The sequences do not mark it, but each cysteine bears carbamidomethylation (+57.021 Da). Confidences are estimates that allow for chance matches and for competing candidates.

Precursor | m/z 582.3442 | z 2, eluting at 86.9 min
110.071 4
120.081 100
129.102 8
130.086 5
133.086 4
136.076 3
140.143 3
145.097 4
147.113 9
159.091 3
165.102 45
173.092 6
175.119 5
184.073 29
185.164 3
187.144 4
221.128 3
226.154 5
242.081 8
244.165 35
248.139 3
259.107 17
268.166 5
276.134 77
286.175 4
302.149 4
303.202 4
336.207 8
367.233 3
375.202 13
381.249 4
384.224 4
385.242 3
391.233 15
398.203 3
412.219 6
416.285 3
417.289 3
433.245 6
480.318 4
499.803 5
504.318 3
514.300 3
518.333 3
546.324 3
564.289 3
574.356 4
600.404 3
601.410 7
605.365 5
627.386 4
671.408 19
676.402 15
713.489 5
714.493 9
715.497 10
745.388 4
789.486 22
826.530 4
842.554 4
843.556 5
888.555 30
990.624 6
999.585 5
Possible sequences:
1. FQVIATLFPK (99%)
Modified residues: none; Theoretical neutral mass: 1162.6750 Da; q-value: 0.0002; Protein: sterol 22-desaturase (CYP61, K4MMI7); Residues: 502-511; Taxon: Phaffia rhodozyma; Order not fixed by the main ion series: F1-Q2
Assigned peaks:
120.08  imm F
129.10  y1-H2O
130.09  y1-NH3
145.10  int. AT-CO
147.11  y1
173.09  int. AT
226.15  y2-H2O
244.17  y2
248.14  a2
259.11  b2-NH3
268.17  int. IAT-H2O
276.13  b2
286.18  int. IAT
375.20  b3
385.24  int. VIAT
391.23  y3
433.25  int. ATLF
499.80  y9-H2O^2
504.32  y4
605.37  y5
676.40  y6
789.49  y7
888.56  y8

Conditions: Origin (species): Phaffia rhodozyma. Cleavage enzyme: trypsin. Instrument: Q Exactive HF-X (fragmentation by HCD).